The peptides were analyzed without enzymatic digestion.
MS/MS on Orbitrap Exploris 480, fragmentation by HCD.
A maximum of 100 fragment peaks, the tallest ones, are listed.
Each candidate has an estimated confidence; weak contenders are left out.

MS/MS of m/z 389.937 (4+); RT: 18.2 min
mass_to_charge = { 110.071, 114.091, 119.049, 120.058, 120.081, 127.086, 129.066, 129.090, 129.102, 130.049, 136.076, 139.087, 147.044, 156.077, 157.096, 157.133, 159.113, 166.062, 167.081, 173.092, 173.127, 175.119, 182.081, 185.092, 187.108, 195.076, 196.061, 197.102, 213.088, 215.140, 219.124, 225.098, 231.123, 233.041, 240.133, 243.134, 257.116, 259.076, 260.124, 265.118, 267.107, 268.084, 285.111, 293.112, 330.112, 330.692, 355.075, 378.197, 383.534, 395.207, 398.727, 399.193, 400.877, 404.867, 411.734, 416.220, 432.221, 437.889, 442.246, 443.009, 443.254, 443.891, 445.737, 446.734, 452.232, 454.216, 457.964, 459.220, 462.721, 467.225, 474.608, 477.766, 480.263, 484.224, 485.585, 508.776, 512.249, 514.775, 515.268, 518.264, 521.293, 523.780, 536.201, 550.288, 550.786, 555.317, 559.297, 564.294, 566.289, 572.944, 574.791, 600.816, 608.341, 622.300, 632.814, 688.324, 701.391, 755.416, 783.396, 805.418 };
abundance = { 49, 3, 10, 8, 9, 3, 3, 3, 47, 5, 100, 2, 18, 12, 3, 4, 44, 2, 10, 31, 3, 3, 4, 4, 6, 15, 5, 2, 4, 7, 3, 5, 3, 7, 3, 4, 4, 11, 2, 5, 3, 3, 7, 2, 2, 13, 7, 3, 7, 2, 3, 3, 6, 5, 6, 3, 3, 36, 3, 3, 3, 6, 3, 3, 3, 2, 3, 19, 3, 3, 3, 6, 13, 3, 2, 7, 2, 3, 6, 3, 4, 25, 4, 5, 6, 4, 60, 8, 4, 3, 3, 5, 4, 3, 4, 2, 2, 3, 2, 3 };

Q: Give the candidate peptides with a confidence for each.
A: YEM[Oxidation]ASHLRRSQY
Confidence: 99%

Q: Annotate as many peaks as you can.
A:
* 182.081 = y1
* 411.734 = y6^2
* 480.263 = y7^2
* 523.780 = y8^2
* 559.297 = y9^2
* 632.814 = y10^2
* 293.112 = b2
* 688.324 = b11^2
* 459.220 = b11^3
* 805.418 = y6-NH3
* 514.775 = y8-H2O^2
* 515.268 = y8-NH3^2
* 550.288 = y9-H2O^2
* 550.786 = y9-NH3^2
* 600.816 = y10-CH4SO^2
* 265.118 = a2
* 110.071 = imm. H
* 136.076 = imm. Y